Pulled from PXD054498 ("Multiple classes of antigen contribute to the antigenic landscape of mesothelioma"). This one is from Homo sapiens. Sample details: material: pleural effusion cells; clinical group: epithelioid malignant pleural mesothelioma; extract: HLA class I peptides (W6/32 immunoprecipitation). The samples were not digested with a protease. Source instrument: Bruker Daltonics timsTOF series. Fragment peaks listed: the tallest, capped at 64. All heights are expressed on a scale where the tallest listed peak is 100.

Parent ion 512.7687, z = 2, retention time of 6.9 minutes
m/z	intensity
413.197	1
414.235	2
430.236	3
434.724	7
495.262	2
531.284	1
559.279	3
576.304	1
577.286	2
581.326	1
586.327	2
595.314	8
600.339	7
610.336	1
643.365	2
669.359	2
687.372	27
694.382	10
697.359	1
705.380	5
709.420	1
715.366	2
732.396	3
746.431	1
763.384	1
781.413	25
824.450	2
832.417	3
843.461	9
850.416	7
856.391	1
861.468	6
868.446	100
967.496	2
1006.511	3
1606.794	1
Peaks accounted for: 595.314 [y4+], 694.382 [y5+], 781.413 [y6+], 868.446 [y7+], 434.724 [y7++], 586.327 [b6+], 715.366 [b7+], 843.461 [b8+], 697.359 [b7-H2O+], 687.372 [a7+], 430.236 [internal SSVR]
Putative IDs:
1. GVSSVREKY - confident
Mods: none
Precursor error: -11.8 ppm
Intensity explained: 75%
Bonds covered: 7 of 8
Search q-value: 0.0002
Measured neutral mass: 1023.523 Da
Order taken from the database: G1-V2